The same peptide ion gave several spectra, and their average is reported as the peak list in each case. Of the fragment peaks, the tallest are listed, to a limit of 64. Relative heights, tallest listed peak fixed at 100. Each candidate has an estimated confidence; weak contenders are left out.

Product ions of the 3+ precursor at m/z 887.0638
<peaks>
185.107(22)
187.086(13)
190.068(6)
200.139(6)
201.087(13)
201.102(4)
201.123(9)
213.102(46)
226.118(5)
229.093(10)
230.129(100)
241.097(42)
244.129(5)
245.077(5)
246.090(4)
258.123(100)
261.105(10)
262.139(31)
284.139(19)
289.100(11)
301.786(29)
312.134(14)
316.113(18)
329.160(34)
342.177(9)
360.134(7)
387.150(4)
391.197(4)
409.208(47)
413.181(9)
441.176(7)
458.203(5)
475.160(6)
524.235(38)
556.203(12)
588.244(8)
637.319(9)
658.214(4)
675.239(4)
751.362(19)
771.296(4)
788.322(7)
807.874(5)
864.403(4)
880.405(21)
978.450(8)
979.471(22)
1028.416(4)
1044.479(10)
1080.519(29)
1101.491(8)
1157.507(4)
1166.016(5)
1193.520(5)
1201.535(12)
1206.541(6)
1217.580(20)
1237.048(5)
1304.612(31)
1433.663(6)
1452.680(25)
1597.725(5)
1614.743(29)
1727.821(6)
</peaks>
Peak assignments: 262.139 = y2 | 409.208 = y3 | 524.235 = y4 | 637.319 = y5 | 751.362 = y6 | 880.405 = y7 | 979.471 = y8 | 1080.519 = y9 | 1217.580 = y10 | 1304.612 = y11 | 1614.743 = y13 | 807.874 = y13++ | 1727.821 = y14 | 978.450 = y16++ | 1101.491 = y18++ | 1166.016 = y19++ | 1201.535 = y20++ | 1237.048 = y21++ | 258.123 = b2 | 329.160 = b3 | 458.203 = b4 | 244.129 = y2-H2O | 391.197 = y3-H2O | 1433.663 = y12-H2O | 1597.725 = y13-NH3 | 1157.507 = y19-NH3++ | 1028.416 = b9-NH3 | 230.129 = a2 | 201.087 = int AE | 201.102 = int NN-CO | 201.123 = int TV | 229.093 = int NN | 245.077 = int ED | 246.090 = int MN | 316.113 = int AED | 342.177 = int NNL | 360.134 = int MNN | 387.150 = int AAED | 475.160 = int DMNN
Proposed peptide: WAAEDMNNLYFSHTVENIDFDK (prob. 0.99)
PTMs: none
Elemental formula: C119H167N29O39S
Backbone bonds with an ion: 17 of 21

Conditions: Sample from Escherichia coli. Fragmentation used: HCD.